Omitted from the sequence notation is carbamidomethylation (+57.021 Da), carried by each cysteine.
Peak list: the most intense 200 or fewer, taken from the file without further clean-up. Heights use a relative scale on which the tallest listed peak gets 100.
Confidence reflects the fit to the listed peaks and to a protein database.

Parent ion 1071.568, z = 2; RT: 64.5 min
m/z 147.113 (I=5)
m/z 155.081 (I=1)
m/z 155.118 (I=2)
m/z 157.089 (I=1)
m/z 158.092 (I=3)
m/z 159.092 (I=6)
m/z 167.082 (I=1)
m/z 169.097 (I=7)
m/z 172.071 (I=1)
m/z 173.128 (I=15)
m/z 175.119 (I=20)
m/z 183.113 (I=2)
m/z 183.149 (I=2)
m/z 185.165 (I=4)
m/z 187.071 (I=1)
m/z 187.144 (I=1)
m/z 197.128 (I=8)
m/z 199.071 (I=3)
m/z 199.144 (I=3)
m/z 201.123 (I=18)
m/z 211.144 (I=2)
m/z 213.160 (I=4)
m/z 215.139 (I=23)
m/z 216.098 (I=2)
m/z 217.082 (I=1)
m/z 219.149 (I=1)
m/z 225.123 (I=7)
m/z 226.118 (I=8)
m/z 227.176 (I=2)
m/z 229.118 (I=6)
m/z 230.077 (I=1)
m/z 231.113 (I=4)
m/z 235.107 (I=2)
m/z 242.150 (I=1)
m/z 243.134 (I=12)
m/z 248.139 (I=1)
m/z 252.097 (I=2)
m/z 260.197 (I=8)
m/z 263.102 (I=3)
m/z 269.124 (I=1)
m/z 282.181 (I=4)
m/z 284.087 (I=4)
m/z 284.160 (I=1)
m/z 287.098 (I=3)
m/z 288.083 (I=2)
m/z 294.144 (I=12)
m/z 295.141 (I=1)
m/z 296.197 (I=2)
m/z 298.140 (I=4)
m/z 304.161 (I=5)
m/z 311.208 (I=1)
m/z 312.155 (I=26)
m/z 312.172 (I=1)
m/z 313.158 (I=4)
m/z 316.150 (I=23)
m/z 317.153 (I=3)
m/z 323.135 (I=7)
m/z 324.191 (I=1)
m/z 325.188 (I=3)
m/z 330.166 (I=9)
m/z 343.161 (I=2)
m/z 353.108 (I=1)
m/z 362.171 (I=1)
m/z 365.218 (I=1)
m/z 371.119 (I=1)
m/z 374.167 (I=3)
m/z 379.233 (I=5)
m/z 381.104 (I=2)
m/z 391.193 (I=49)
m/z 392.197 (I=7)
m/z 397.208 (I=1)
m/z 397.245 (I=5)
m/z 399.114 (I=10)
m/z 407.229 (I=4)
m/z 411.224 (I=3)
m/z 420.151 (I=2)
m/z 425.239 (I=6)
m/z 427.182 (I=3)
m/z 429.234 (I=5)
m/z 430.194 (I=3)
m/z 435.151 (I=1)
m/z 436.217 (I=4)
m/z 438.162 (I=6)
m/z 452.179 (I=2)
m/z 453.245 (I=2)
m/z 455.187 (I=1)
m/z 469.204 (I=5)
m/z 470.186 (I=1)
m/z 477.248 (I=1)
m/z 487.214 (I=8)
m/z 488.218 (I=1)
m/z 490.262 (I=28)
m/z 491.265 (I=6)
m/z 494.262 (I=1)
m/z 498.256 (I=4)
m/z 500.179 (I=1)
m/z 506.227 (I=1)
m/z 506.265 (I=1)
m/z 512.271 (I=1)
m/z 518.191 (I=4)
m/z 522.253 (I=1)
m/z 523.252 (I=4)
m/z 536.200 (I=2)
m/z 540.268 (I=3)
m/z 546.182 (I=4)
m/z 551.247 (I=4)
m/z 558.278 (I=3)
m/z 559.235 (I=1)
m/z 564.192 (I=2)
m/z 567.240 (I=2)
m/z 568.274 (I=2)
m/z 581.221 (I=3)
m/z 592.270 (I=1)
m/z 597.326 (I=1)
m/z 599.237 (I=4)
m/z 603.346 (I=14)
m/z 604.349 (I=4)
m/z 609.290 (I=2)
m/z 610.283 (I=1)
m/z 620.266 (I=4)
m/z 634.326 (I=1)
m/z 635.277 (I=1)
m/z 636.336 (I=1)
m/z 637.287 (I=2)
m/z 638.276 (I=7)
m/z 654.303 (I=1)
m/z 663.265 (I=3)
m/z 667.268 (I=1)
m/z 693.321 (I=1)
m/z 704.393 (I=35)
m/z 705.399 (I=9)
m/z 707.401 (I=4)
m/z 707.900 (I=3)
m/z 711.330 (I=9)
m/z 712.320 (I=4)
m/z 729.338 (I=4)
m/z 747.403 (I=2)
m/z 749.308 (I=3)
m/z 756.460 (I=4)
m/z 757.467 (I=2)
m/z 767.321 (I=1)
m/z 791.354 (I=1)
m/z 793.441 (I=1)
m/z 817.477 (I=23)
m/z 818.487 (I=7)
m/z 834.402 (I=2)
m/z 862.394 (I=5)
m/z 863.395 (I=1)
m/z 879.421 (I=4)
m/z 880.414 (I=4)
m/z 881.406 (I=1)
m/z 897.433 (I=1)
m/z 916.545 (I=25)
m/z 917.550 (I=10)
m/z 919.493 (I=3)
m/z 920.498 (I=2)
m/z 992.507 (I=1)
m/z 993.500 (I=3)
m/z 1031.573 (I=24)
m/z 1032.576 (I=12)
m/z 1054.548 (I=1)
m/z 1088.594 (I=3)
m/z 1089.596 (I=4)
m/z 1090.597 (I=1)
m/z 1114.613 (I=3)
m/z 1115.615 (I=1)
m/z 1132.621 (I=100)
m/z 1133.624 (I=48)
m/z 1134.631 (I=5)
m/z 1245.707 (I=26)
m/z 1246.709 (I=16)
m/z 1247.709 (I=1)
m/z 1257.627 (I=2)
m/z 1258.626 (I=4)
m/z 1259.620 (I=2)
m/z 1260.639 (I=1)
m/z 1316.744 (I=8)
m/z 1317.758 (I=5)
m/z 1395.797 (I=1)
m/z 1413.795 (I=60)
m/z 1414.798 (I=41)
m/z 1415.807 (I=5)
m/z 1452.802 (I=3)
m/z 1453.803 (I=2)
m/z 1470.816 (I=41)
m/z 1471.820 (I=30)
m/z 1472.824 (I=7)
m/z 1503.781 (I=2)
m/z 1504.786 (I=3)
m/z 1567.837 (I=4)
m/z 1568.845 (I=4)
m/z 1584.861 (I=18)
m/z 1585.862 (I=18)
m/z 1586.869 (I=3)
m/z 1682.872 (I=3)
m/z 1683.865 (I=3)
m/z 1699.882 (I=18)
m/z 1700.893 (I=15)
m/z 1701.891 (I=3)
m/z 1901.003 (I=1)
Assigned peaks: 175.119 [y1+]; 304.161 [y2+]; 391.193 [y3+]; 490.262 [y4+]; 603.346 [y5+]; 704.393 [y6+]; 817.477 [y7+]; 916.545 [y8+]; 1031.573 [y9+]; 1132.621 [y10+]; 1245.707 [y11+]; 1316.744 [y12+]; 1413.795 [y13+]; 707.401 [y13++]; 1470.816 [y14+]; 1584.861 [y15+]; 1699.882 [y16+]; 243.134 [b2+]; 330.166 [b3+]; 558.278 [b5+]; 729.338 [b7+]; 897.433 [b9+]; 158.092 [y1-NH3+]; 374.167 [y3-NH3+]; 1114.613 [y10-H2O+]; 1452.802 [y14-H2O+]; 1567.837 [y15-NH3+]; 1682.872 [y16-NH3+]; 225.123 [b2-H2O+]; 312.155 [b3-H2O+]; 425.239 [b4-H2O+]; 540.268 [b5-H2O+]; 654.303 [b6-H2O+]; 711.330 [b7-H2O+]; 712.320 [b7-NH3+]; 879.421 [b9-H2O+]; 992.507 [b10-H2O+]; 215.139 [a2+]; 155.081 [int GP]; 169.097 [int PA]; 172.071 [int NG]; 173.128 [int IS-CO]; 183.113 [int IS-H2O]; 185.165 [int VI-CO]; 199.071 [int TD-H2O]; 201.123 [int IS]; 213.160 [int VI]; 217.082 [int TD]; 226.118 [int GPA]; 229.118 [int LD]; 230.077 [int DN]; 269.124 [int NGP]; 282.181 [int PAI]; 287.098 [int DNG]; 298.140 [int SLD-H2O]; 316.150 [int SLD]; 343.161 [int LDN]; 429.234 [int ISLD]; 430.194 [int SLDN]; 498.256 [int PAITD]; 597.326 [int PAITDV]; 313.158 [b3-H2O+ M+1]; 317.153 [int SLD M+1]; 392.197 [y3+ M+1]; 491.265 [y4+ M+1]; 604.349 [y5+ M+1]; 705.399 [y6+ M+1]; 707.900 [y13++ M+1]; 818.487 [y7+ M+1]; 917.550 [y8+ M+1]; 1032.576 [y9+ M+1]; 1115.615 [y10-H2O+ M+1]; 1133.624 [y10+ M+1]; 1134.631 [y10+ M+2]; 1246.709 [y11+ M+1]; 1247.709 [y11+ M+2]; 1317.758 [y12+ M+1]; 1414.798 [y13+ M+1]; 1415.807 [y13+ M+2]; 1453.803 [y14-H2O+ M+1]; 1471.820 [y14+ M+1]; 1472.824 [y14+ M+2]; 1568.845 [y15-NH3+ M+1]; 1585.862 [y15+ M+1]; 1586.869 [y15+ M+2]; 1683.865 [y16-NH3+ M+1]; 1700.893 [y16+ M+1]; 1701.891 [y16+ M+2]
Assignment: EISLDNGPAITDVITLVSER
Conf.: 99%
Next best: none close
PTMs: none
Calculated mass: 2141.1216 Da
Bond coverage: 18 of 19
From protein: Glutamate--tRNA ligase (gltX, B6EJQ3)
Position in protein: 334-353
Precursor neutral mass: 2141.121 Da

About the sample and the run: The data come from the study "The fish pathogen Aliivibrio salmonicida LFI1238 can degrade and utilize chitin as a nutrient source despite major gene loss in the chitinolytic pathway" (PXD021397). The sample was sourced from Aliivibrio salmonicida LFI1238. The sample: strain: LFI1238; medium: minimal medium with 1% beta-chitin as sole carbon source; time: mid-exponential phase. Digestion was done with trypsin. Fragmentation was carried out by HCD, with Q Exactive as the instrument.